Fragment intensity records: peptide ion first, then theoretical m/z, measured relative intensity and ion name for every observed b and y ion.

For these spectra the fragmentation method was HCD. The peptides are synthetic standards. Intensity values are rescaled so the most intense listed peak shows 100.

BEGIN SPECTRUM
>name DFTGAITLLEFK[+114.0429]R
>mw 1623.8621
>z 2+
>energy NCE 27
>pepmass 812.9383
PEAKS
175.1190  7.0% <y1>, 263.1026  11.0% <b2>, 364.1503  7.0% <b3>, 417.2568  6.0% <y2>, 421.1718  6.0% <b4>, 492.2089  43.0% <b5>, 510.7955  1.0% <y7++>, 564.3253  18.0% <y3>, 567.3375  2.0% <y8++>, 602.8561  2.0% <y9++>
605.2930  16.0% <b6>, 631.3668  4.0% <y10++>, 681.8906  14.0% <y11++>, 693.3679  37.0% <y4>, 706.3406  9.0% <b7>, 755.4248  1.0% <y12++>, 806.4519  54.0% <y5>, 819.4247  5.0% <b8>, 919.5359  34.0% <y6>, 932.5088  4.0% <b9>
1020.5837  100.0% <y7>, 1061.5514  2.0% <b10>, 1133.6677  40.0% <y8>, 1204.7048  9.0% <y9>, 1261.7263  18.0% <y10>, 1362.7739  6.0% <y11>
END SPECTRUM

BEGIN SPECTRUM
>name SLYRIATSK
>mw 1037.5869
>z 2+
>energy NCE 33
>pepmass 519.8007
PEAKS
147.1128  81.0% <y1>, 201.1234  29.0% <b2>, 234.1448  74.0% <y2>, 317.1896  5.0% <b5++>, 335.1925  30.0% <y3>, 338.2110  3.0% <y6++>, 406.2296  17.0% <y4>, 419.7427  17.0% <y7++>, 476.2847  16.0% <y8++>, 519.3137  19.0% <y5>
633.3719  19.0% <b5>, 675.4148  12.0% <y6>, 704.4090  62.0% <b6>, 805.4567  74.0% <b7>, 838.4781  100.0% <y7>, 892.4887  60.0% <b8>
END SPECTRUM

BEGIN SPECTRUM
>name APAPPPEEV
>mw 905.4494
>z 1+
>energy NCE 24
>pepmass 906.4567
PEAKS
337.1870  3.0% <b4>, 434.2398  2.0% <b5>, 473.2242  1.0% <y4>, 570.2770  11.0% <y5>, 660.3351  2.0% <b7>, 667.3297  100.0% <y6>, 738.3668  14.0% <y7>, 789.3777  4.0% <b8>
END SPECTRUM

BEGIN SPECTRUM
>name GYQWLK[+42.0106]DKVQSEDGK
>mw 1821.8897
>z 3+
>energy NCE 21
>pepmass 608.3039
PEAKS
204.1343  5.0% <y2>, 221.0921  15.0% <b2>, 332.1508  2.0% <y6++>, 349.1506  16.0% <b3>, 381.6851  2.0% <y7++>, 445.7325  2.0% <y8++>, 503.2460  8.0% <y9++>, 531.2744  7.0% <b8++>, 580.8086  6.0% <b9++>, 588.2988  28.0% <y10++>
644.8408  39.0% <y11++>, 648.3140  5.0% <b5>, 663.2944  12.0% <y6>, 737.8804  100.0% <y12++>, 762.3629  5.0% <y7>, 801.9097  47.0% <y13++>, 810.3887  2.0% <b13++>, 818.4196  3.0% <b6>, 933.4465  1.0% <b7>, 1061.5415  2.0% <b8>
1160.6099  1.0% <b9>
END SPECTRUM